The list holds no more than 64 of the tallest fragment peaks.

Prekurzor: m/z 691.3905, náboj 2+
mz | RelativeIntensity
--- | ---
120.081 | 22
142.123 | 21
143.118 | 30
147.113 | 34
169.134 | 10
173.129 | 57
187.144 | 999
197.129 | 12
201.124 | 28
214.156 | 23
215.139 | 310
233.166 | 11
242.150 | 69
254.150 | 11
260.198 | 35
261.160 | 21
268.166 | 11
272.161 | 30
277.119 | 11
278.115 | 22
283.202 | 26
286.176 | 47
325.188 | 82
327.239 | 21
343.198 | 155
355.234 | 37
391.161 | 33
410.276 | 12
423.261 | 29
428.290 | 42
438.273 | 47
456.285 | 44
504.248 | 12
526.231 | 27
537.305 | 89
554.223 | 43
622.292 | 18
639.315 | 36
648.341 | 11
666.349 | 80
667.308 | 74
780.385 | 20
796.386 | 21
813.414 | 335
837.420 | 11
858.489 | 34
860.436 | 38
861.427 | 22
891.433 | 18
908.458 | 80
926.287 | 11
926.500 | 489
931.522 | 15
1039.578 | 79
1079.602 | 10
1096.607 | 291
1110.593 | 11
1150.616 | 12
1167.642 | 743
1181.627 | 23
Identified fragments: 120.081 is imm(F) | 147.113 is y1 | 187.144 is a2 | 197.129 is b2-18 | 215.139 is b2 | 233.166 is internal IF-28 | 242.150 is internal IAG | 260.198 is y2 | 261.160 is internal IF | 268.166 is b3-18 | 277.119 is internal FE | 278.115 is internal NY | 286.176 is b3 | 325.188 is b4-18 | 343.198 is b4 | 355.234 is internal IAGI | 391.161 is internal FEN | 423.261 is y3 | 428.290 is a5 | 438.273 is b5-18 | 456.285 is b5 | 504.248 is internal IFEN | 537.305 is y4 | 554.223 is internal FENY | 648.341 is y5-18 | 666.349 is y5 | 796.386 is y6-17 | 813.414 is y6 | 926.500 is y7 | 1039.578 is y8 | 1096.607 is y9 | 1150.616 is y10-17 | 1167.642 is y10
Ranking:
- TIAGIIFENYIK [almost certain]
Mods: none
Molecular formula: C66H104N14O18
Theoretical neutral mass: 1380.7653 Da
Intensity explained: 86%
Backbone bonds with an ion: 10 of 11

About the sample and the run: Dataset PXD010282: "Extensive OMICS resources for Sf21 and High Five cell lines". Species listed for the study: Spodoptera frugiperda and Trichoplusia ni. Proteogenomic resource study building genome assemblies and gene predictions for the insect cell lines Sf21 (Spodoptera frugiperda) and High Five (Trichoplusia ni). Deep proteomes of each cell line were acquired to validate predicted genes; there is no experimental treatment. enzyme=trypsin. Charge deconvolution was applied to those fragments whose charge was readable.